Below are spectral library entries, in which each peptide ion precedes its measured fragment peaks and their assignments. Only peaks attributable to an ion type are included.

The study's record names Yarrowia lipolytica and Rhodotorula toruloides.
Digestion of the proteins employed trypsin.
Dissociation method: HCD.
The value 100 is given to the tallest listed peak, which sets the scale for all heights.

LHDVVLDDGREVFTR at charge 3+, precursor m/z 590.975
```text
  110.070 = 9 <imm(H)>
  120.080 = 4 <imm(F)>
  175.118 = 3 <y1>
  223.155 = 4 <a2>
  251.149 = 24 <b2>
  253.091 = 3 <int. HD>
  314.170 = 3 <int. DVV>
  366.176 = 7 <b3>
  432.737 = 24 <y7^2+>
  490.250 = 17 <y8^2+>
  553.279 = 46 <y14^3+>
  564.311 = 2 <b5>
  584.969 = 3 <prec-H2O^3+>
  604.308 = 8 <y10^2+>
  653.841 = 13 <y11^2+>
  703.373 = 20 <y12^2+>
  752.379 = 3 <y13-NH3^2+>
  760.887 = 100 <y13^2+>
  829.418 = 7 <y14^2+>
  907.458 = 2 <b8>
```
ID confidence: very strong, 99%